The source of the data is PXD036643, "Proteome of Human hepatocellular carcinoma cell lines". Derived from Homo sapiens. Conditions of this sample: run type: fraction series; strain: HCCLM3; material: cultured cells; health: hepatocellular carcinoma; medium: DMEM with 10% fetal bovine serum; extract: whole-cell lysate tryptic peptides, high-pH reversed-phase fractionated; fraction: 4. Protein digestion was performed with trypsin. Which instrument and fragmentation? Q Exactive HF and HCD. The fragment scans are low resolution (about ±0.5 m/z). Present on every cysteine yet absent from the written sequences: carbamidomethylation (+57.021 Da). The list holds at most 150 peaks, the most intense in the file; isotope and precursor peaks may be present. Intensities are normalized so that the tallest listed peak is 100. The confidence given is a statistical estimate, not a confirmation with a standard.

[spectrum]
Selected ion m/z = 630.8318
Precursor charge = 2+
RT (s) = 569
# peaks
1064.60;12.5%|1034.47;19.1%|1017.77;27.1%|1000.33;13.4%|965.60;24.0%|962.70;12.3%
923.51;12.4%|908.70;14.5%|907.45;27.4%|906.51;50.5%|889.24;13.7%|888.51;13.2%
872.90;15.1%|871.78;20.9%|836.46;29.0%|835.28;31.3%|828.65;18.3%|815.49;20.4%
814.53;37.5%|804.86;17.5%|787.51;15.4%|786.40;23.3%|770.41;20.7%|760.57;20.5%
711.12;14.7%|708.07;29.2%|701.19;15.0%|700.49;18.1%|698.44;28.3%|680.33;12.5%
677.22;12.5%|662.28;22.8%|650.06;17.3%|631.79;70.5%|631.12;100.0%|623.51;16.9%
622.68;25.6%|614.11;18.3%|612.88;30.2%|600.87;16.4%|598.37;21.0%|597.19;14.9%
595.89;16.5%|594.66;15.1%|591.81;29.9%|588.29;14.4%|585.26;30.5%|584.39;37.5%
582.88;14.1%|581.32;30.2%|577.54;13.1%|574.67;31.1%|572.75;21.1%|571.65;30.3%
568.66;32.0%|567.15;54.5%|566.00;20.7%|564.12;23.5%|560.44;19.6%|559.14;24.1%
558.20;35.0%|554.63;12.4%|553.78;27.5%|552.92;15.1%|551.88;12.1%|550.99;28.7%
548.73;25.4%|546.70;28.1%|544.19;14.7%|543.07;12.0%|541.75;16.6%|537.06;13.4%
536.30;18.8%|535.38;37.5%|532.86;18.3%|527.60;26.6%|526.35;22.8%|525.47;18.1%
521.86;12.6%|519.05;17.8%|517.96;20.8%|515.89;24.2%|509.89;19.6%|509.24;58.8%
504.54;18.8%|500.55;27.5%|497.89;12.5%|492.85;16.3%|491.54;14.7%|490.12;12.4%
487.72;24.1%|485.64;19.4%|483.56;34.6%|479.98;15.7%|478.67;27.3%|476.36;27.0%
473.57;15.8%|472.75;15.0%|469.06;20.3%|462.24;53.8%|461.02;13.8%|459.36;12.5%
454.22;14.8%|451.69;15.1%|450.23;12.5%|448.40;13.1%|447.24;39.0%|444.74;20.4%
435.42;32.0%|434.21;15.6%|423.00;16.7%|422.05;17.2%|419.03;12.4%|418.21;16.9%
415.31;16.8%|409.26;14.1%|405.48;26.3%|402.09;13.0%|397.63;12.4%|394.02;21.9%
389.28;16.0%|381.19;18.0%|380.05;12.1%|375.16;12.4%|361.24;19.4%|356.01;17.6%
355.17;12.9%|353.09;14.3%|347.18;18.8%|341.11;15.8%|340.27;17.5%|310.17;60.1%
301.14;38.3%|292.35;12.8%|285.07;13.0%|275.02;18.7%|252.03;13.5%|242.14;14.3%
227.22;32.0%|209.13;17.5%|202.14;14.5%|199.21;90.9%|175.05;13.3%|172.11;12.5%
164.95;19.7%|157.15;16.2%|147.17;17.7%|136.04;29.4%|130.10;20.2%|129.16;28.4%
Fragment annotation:
129.16 y1-H2O
136.04 imm(Y)
147.17 y1
199.21 a2
209.13 b2-H2O
227.22 b2
310.17 y2
409.26 b4-NH3
447.24 y3
448.40 y3+i
584.39 y4
698.44 y5
814.53 b7
815.49 b7+i
835.28 y6
906.51 y7
907.45 y7+i
1034.47 y8
Peptide call: LLQAHNHHYK
Confidence: 0.99
PTMs: none; Calculated monoisotopic mass: 1259.6523 Da; Mass error: -2.6 ppm; Share of listed intensity explained: 18%; Backbone bonds with an ion: 8 of 9; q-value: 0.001; Protein match: Solute carrier family 25 member 16 (SLC25A16, P16260); Protein positions: 63-72; Species: Homo sapiens; Observed mass: 1259.649 Da; Termini: one end was not made by the enzyme; Residues whose order the peaks leave open: none